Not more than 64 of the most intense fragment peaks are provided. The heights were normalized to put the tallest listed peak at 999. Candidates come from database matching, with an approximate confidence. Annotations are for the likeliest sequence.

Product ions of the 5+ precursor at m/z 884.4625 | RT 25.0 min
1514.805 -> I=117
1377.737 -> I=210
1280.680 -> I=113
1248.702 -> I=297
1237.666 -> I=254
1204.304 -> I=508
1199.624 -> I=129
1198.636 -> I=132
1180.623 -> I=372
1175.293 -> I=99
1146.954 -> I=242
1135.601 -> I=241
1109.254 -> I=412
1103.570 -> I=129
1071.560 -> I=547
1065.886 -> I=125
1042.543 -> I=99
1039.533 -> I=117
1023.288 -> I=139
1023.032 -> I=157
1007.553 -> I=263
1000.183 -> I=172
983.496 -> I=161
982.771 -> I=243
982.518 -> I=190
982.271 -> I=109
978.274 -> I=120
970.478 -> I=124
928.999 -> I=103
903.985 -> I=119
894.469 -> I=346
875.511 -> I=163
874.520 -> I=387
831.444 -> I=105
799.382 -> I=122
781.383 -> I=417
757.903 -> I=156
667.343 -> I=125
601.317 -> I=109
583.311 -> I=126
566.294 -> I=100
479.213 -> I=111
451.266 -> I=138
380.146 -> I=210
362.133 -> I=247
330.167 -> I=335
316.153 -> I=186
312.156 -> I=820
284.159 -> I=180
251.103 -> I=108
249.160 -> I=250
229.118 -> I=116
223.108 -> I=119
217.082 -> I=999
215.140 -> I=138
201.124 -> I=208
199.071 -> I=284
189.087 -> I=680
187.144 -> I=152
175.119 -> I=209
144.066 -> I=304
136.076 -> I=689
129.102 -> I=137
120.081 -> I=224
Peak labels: 175.119 is y1 +R; 451.266 is y3 +YL; 566.294 is y4 +D; 667.343 is y5 +T; 781.383 is y6 +N; 894.469 is y7 +L; 1007.553 is y8 +L; 1135.601 is y9 +Q; 1248.702 is y10 +L; 1377.737 is y11 +E; 1514.805 is y12 +H; 757.903 is y12(2+); 831.444 is y13(2+) +F; 1042.543 is y25(3+); 1071.560 is y26(3+) +S; 1109.254 is y27(3+) +I; 1146.954 is y28(3+) +L; 1180.623 is y29(3+) +T; 1204.304 is y30(3+) +A; 217.082 is b2 +DT; 330.167 is b3 +I; 1198.636 is y19-18(2+); 199.071 is b2-18; 312.156 is b3-18; 189.087 is a2; 187.144 is int TI-28; 201.124 is int IS; 215.140 is int TI; 223.108 is int YS-28; 229.118 is int EV; 251.103 is int YS; 316.153 is int SEV; 362.133 is int YSE-18; 380.146 is int YSE; 479.213 is int YSEV; 120.081 is immonium F; 136.076 is immonium Y
Peptide candidates:
- DTIYSEVATLISQNESRPHFLIELFHELQLLNTDYLR | confident
Modifications: none; Molecular formula: C200H309N51O62; Error: +3.8 ppm; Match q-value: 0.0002; Neutral mass: 4417.276 Da

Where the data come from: Single run from the rat cardiomyoblast cell line H9c2, labelled GA. Experimental condition: strain: H9c2. Protein digestion was performed with trypsin. Tandem mass spectra were obtained by HCD.